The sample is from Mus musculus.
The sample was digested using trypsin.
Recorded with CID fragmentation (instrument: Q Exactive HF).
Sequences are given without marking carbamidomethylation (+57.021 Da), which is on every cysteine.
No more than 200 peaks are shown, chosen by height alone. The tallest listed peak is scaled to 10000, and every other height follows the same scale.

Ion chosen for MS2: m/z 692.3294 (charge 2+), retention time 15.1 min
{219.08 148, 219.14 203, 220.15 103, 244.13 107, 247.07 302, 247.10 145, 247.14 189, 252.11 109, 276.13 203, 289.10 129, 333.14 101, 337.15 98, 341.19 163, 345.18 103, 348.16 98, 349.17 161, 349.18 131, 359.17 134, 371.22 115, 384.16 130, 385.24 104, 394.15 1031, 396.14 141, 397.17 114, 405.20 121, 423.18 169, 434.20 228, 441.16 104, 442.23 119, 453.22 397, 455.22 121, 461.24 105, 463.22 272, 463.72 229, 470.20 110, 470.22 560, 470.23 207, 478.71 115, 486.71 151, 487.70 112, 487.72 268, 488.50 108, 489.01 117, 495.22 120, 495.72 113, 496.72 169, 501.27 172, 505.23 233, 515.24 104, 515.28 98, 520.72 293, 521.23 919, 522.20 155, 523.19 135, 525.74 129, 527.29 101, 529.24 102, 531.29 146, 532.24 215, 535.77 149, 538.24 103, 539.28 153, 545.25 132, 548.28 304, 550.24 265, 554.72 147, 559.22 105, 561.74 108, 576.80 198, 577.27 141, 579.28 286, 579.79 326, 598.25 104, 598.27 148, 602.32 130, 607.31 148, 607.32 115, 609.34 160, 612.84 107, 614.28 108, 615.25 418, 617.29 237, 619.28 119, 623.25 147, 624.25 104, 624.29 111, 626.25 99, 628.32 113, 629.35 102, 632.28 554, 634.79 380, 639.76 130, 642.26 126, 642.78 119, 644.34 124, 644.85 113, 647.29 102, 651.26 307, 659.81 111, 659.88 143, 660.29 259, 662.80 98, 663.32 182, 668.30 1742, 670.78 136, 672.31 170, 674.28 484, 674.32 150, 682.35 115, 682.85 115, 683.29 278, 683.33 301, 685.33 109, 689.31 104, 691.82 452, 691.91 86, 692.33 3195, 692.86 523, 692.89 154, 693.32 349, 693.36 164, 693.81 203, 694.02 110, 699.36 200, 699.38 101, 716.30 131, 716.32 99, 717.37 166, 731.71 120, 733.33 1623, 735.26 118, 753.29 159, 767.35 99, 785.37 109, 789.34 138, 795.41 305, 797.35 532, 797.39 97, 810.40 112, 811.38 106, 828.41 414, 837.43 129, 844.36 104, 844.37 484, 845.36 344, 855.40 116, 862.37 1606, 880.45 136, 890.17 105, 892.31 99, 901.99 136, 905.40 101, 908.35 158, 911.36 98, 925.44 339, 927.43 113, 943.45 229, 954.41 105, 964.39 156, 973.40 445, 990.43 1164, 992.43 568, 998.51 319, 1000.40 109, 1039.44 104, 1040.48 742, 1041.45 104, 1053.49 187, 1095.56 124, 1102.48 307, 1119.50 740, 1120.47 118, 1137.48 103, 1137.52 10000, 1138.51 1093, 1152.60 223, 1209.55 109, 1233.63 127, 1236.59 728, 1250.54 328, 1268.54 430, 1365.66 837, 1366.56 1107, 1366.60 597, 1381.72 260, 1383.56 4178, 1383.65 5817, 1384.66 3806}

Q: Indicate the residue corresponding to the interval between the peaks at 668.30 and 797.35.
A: Peak-to-peak difference 129.05; matches glutamate (E), residue mass 129.04.

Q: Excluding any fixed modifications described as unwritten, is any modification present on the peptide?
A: No, none.

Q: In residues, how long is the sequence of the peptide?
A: 12 amino acid residues.

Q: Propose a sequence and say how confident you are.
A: FVPDKEFSGSDR
Assignment confidence: 99%

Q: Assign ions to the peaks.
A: y4 434.20, y5 521.23, y6 668.30, y7 797.35, y8 925.44, y8²⁺ 463.22, y9 1040.48, y10 1137.52, y11 1236.59, b11 1209.55, y3-H2O 359.17, y10-H2O 1119.50, parent-H2O²⁺ 683.33, parent²⁺ 692.33, parent 1383.65, internal-PDKE 470.22, y8²⁺ isotope 463.72, y10 isotope 1138.51, parent isotope 1384.66

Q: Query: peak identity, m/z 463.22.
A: m/z 463.22, ion y8²⁺, the last 8 residues (KEFSGSDR), charge 2+.

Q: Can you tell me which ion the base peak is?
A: m/z 1137.52 is due to y10, that is, the last 10 residues (PDKEFSGSDR), charge 1+.